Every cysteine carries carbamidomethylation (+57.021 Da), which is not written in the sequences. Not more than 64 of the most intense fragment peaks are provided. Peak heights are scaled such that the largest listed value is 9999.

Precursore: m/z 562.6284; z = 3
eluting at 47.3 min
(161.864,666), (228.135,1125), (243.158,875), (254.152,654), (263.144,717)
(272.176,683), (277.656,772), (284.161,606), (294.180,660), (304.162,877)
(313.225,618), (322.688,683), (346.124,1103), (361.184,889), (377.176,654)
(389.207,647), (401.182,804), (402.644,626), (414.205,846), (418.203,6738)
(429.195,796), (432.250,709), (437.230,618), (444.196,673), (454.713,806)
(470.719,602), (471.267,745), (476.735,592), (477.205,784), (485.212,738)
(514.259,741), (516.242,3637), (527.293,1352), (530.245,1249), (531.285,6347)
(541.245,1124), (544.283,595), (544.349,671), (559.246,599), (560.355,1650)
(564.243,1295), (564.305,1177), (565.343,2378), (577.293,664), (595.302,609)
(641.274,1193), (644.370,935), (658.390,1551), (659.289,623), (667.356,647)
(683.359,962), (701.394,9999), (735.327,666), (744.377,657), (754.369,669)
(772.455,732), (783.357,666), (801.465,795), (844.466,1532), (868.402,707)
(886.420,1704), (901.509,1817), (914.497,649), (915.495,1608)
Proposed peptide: TEDLAELNVGLLGGER - 99%
Modifications: none; Formula: C71H120N20O27; Monoisotopic mass: 1684.8632 Da; Intensity explained: 47%; Bonds covered: 11 of 15; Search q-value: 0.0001; Stretches of unproven order: T1-D3, L4-A5, E15-R16
Peaks accounted for: {"internal LN": 228.135, "y2": 304.162, "y6++": 322.688, "b3": 346.124, "y3": 361.184, "y4-NH3": 401.182, "y4": 418.203, "internal EDLA": 429.195, "y5-NH3": 514.259, "b5": 530.245, "y5": 531.285, "b6-H2O": 641.274, "y6": 644.370, "b6": 659.289, "y7": 701.394, "b7-H2O": 754.369, "b8-H2O": 868.402, "b8": 886.420, "y9": 914.497}

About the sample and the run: Sample from Arabidopsis thaliana. Sample conditions: extract: IgG bead affinity purification, in-gel tryptic digest. Digestion protease: trypsin. Spectra were acquired on maXis.